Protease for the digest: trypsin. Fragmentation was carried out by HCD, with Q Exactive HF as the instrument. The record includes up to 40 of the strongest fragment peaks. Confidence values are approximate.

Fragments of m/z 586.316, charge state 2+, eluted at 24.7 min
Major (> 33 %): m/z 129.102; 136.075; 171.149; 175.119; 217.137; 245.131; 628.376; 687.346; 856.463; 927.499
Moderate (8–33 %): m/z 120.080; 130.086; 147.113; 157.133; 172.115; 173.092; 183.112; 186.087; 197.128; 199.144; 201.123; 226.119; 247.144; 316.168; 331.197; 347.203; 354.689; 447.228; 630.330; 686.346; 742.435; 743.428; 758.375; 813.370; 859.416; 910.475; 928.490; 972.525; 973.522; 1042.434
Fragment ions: 175.119 is y1 +R, 347.203 is y3 +AT, 628.376 is y6 +PAI, 856.463 is y8 +NN, 927.499 is y9 +A, 245.131 is b2 +ML, 316.168 is b3 +A, 910.475 is y9-NH3, 217.137 is a2, 173.092 is int AT, 186.087 is int AN
Peptide: MLANNPAIATR, 99%
Intensity explained: 41% | Bonds covered: 5 of 10